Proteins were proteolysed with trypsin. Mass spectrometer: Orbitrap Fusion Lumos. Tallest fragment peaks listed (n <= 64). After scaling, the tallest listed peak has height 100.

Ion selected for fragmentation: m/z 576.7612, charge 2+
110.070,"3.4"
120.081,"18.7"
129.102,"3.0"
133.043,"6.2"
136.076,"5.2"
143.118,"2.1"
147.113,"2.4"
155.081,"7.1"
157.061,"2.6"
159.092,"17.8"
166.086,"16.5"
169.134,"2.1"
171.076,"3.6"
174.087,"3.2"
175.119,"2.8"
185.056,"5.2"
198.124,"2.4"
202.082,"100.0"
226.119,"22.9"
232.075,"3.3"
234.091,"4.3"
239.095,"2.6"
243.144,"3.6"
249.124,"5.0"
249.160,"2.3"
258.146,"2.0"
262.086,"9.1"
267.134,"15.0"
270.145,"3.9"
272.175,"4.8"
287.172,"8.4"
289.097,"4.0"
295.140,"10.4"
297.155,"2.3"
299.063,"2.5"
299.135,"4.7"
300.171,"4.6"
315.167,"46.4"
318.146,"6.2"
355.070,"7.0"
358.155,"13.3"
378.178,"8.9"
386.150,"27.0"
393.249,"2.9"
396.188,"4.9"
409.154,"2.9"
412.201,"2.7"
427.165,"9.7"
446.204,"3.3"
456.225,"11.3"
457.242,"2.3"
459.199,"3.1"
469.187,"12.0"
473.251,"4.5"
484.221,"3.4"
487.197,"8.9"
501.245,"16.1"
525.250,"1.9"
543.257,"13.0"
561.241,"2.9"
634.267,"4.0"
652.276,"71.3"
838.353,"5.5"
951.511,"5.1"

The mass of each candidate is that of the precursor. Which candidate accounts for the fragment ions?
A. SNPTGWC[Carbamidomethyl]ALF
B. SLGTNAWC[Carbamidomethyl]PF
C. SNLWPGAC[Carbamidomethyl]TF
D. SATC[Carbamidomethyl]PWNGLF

C (SNLWPGAC[Carbamidomethyl]TF). Looking at matched b and y ions, we get 3 for A, 2 for B, 8 for C and 1 for D.

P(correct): 99%
Peak annotations: 166.086 is y1; 267.134 is y2; 427.165 is y3; 652.276 is y6; 838.353 is y7; 202.082 is b2; 315.167 is b3; 501.245 is b4; 249.124 is y2-H2O; 409.154 is y3-H2O; 634.267 is y6-H2O; 185.056 is b2-NH3; 297.155 is b3-H2O; 484.221 is b4-NH3; 174.087 is a2; 287.172 is a3; 473.251 is a4; 155.081 is int PG; 226.119 is int PGA; 232.075 is int AC[Carbamidomethyl]; 234.091 is int C[Carbamidomethyl]T-CO; 262.086 is int C[Carbamidomethyl]T; 272.175 is int LW-CO; 289.097 is int GAC[Carbamidomethyl]; 300.171 is int LW; 386.150 is int PGAC[Carbamidomethyl]; 412.201 is int WPGA; 487.197 is int PGAC[Carbamidomethyl]T; 120.081 is imm(F); 133.043 is imm(C(cam)); 159.092 is imm(W)